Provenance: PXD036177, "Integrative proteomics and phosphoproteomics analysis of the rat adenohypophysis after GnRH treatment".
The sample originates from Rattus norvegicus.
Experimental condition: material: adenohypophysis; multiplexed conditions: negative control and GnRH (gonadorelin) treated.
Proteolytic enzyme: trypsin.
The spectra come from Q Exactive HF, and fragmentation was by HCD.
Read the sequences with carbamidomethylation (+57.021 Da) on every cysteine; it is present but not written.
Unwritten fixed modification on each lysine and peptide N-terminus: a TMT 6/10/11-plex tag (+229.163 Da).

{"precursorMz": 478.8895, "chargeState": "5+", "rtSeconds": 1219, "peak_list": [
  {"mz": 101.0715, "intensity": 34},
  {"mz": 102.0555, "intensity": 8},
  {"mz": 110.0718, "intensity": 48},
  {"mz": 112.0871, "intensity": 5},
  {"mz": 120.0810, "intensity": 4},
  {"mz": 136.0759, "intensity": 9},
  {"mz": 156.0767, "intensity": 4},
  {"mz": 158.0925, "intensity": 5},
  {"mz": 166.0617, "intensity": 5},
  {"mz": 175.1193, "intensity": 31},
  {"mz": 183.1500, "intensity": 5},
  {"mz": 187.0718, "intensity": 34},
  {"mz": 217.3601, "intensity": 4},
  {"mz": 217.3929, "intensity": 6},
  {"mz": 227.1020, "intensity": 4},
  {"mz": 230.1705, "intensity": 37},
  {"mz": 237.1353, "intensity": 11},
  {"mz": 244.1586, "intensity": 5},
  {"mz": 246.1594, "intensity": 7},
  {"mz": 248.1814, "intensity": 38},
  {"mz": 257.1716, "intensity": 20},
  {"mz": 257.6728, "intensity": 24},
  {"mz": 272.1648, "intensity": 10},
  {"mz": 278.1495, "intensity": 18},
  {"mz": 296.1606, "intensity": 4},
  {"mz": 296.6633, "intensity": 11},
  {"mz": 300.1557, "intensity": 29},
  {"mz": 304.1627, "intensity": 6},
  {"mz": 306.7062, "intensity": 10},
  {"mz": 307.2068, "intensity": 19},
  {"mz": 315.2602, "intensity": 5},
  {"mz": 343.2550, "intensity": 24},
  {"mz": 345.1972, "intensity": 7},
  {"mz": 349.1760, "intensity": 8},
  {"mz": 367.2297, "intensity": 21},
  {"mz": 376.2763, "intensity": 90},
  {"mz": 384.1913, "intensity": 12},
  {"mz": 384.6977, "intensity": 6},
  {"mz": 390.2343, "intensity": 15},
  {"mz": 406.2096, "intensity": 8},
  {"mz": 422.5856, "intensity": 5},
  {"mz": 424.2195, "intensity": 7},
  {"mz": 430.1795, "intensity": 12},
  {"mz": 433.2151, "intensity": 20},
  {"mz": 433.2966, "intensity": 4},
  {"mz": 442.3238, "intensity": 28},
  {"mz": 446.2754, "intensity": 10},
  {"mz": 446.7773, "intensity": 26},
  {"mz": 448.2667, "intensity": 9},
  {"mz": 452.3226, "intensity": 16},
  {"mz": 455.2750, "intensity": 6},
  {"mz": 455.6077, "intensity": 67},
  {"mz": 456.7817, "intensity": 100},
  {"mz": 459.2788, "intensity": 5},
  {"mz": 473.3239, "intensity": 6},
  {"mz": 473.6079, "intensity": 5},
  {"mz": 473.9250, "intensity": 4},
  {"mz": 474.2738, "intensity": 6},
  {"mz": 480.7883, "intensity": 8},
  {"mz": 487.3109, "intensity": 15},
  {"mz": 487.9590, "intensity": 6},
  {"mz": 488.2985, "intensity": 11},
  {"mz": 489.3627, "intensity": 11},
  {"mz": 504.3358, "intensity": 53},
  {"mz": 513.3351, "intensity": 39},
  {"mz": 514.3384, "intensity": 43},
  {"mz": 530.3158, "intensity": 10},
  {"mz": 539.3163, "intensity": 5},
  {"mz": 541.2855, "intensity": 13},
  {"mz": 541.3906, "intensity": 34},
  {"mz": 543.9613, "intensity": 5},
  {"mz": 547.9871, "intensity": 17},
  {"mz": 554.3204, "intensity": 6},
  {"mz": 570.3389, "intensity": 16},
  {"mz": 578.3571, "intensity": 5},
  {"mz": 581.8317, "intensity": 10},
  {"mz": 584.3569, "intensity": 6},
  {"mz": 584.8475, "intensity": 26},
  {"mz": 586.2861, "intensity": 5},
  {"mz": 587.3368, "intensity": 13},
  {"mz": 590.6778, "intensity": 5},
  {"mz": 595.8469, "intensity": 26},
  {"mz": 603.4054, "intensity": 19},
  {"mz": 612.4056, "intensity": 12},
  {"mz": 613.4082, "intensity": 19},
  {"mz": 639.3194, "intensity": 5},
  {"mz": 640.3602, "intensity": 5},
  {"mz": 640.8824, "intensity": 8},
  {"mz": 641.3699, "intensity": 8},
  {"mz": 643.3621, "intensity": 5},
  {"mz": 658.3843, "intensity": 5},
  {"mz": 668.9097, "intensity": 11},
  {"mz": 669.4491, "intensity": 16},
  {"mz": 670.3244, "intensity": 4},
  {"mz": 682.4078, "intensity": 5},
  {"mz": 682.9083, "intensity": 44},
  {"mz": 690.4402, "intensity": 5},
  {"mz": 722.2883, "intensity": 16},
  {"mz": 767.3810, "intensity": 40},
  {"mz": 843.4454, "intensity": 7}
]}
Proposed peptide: ATGQSHKPVPPTQVQK - 0.99
Modifications: only the fixed ones | Matched intensity: 32% | Protein match: Calcium-dependent secretion activator 1 (Cadps, Q62717) | Position in protein: 620-635 | Taxon: Rattus norvegicus | Residues whose order the peaks leave open: A1-G3, S5-K7, P11-Q13
Peak assignments:
| m/z | ion |
|---|---|
| 376.2763 | y1 |
| 455.6077 | b9³⁺ |
| 504.3358 | y2 |
| 110.0718 | Imm-H |
| 682.9083 | b9²⁺ |
| 230.1705 | cleaved tag |
| 101.0715 | Imm-Q |
| 584.8475 | b7²⁺ |
| 603.4054 | y3 |
| 278.1495 | PPT-H2O internal |
| 390.2343 | b7³⁺ |
| 487.3109 | y2-NH3 |
| 587.3368 | b4 |
| 424.2195 | PPTQ internal |
| 487.9590 | b10³⁺ |
| 422.5856 | b8³⁺ |
| 459.2788 | b3 |
| 244.1586 | y2-NH3²⁺ |
| 296.1606 | PPT internal |
Another precursor seems to contribute: IVVQPETQHR, 3+, precursor 479.28. Ions: y1 175.1193, b2 442.3238, y4 541.2855, b3 541.3906, b4 669.4491, y5 670.3244, y6 767.3810